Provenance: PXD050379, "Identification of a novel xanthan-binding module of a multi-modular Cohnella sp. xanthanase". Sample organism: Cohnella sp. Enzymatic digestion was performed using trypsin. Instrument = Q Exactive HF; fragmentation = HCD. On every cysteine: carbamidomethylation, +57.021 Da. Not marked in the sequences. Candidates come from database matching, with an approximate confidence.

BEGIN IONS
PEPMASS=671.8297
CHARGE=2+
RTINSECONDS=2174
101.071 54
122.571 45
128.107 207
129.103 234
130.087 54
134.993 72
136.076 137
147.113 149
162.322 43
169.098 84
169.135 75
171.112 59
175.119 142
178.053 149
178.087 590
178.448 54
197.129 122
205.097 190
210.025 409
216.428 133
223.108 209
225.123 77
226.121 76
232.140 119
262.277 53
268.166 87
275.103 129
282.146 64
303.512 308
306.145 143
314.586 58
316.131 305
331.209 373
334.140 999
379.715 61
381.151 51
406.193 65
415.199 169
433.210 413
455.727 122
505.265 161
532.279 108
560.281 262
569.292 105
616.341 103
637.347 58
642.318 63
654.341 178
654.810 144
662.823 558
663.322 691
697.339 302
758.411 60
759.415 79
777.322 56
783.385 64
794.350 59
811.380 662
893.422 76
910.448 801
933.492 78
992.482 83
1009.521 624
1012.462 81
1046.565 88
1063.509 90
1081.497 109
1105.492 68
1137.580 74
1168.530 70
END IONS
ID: (ac)-YQVVNHNDVGR
Confidence in the match: probable
Modifications: acetylation on the N-terminus
Molecular formula: C57H87N19O19
Theoretical neutral mass: 1341.6426 Da
Matched intensity: 66%
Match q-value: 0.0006
Source protein: Peroxiredoxin (KB449_19470, A0ABT6TJY9)
Residues: 140-150
Precursor neutral mass: 1341.645 Da
Residues the ladder does not order: N7-D8
Interpreted peaks: 101.071 is immonium Q, 136.076 is immonium Y, 175.119 is y1, 178.087 is a1, 232.140 is y2, 306.145 is a2, 316.131 is b2-H2O, 331.209 is y3, 334.140 is b2, 406.193 is y7^2, 415.199 is b3-H2O, 433.210 is b3, 455.727 is y8^2, 505.265 is y9^2, 532.279 is b4, 560.281 is y5, 569.292 is y10^2, 662.823 is parent-H2O^2, 663.322 is parent-NH3^2, 697.339 is y6, 783.385 is b6, 794.350 is y7-NH3, 811.380 is y7, 893.422 is y8-NH3, 910.448 is y8, 992.482 is y9-NH3, 1009.521 is y9, 1012.462 is b8, 1137.580 is y10, 1168.530 is b10